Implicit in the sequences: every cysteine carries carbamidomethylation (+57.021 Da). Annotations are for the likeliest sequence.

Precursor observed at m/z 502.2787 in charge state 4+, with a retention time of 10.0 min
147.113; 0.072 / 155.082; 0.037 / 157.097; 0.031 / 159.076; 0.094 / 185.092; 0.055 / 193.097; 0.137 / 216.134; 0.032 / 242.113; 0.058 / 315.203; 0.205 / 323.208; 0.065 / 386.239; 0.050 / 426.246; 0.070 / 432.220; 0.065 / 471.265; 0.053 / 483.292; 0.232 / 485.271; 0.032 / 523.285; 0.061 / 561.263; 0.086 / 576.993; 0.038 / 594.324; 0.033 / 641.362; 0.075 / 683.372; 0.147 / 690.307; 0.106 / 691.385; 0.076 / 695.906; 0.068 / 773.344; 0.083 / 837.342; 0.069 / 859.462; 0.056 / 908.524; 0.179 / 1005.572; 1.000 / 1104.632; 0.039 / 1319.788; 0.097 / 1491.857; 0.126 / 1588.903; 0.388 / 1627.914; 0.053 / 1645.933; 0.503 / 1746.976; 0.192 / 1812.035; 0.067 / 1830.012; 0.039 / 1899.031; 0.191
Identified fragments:
147.113  y1
315.203  y3
386.239  y4
483.292  y5
683.372  y7
908.524  y9
1005.572  y10
1104.632  y11
695.906  y14^2
1491.857  y15
1588.903  y16
1645.933  y17
1746.976  y18
159.076  b2
594.324  y6-18
1627.914  y17-18
1830.012  y19-18
242.113  b3-18
155.082  int. GP
216.134  int. SK
323.208  int. PPK
485.271  int. PTASK
523.285  int. PPKAE
Suggested sequence: ASTTGPTASKVPPKAEPAPAK (confident)
Mods: none
Formula: C88H148N24O29
Matched intensity: 73%
Bond coverage: 14 of 20
From protein: Arf-GAP domain-containing protein (SMACR_06317, A0A8S8ZWG4)
Stretches of unproven order: A1-S2, A8-K10, P13-K14, A15-E16, P19-A20

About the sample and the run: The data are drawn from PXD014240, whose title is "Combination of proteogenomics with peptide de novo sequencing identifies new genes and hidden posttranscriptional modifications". organism=Sordaria macrospora. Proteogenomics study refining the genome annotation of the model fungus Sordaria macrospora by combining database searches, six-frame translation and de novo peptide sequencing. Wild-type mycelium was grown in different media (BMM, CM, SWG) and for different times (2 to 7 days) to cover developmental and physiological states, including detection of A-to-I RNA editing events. Experimental condition: strain: R19027 (wild type); genotype: wild type; genome: PRJNA391581; material: mycelium; time: 7 days; medium: BMM liquid medium; method: trypsin digestion, pH 8. The proteins underwent trypsin digestion.